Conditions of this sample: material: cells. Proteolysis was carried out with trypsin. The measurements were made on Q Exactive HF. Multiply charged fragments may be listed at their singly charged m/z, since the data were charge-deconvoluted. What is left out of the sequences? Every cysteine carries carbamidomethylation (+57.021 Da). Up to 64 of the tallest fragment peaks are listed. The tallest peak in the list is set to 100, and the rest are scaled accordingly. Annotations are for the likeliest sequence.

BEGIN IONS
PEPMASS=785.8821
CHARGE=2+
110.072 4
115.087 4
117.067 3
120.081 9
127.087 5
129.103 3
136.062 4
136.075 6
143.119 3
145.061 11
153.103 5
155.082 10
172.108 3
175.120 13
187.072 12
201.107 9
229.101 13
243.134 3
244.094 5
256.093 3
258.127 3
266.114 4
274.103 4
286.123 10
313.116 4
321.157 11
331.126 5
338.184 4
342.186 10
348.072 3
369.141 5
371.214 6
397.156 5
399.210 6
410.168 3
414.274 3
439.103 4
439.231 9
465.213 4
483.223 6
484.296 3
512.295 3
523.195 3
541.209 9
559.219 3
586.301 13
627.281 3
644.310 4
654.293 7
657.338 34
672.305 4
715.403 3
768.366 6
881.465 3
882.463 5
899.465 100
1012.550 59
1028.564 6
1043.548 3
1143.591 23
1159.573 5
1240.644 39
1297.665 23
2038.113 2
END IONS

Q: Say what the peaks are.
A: y1 at 175.120 | y2 at 338.184 | y3 at 439.231 | y4 at 586.301 | y5 at 657.338 | y7 at 899.465 | y8 at 1012.550 | y9 at 1143.591 | y10 at 1240.644 | y11 at 1297.665 | b2 at 145.061 | b3 at 274.103 | b4 at 331.126 | b6 at 559.219 | b7 at 672.305 | y2-NH3 at 321.157 | y6-H2O at 768.366 | b3-H2O at 256.093 | b4-H2O at 313.116 | b5-H2O at 410.168 | b6-H2O at 541.209 | b7-H2O at 654.293 | a2 at 117.067 | a7 at 644.310 | GP-CO internal at 127.087 | GP internal at 155.082 | GE internal at 187.072 | PM-CO internal at 201.107 | PM internal at 229.101 | IE internal at 243.134 | GEG internal at 244.094 | GPM internal at 286.123 | PML internal at 342.186 | GPML internal at 399.210 | AFTY internal at 483.223 | imm. F at 120.081 | imm. Y at 136.075

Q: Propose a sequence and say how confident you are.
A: SGEGPMLIEAFTYR
Confidence: confident, 99%
Could also be: none in contention

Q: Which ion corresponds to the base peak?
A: The peak at m/z 899.465 belongs to y7, i.e. the last 7 residues (IEAFTYR), charge 1+.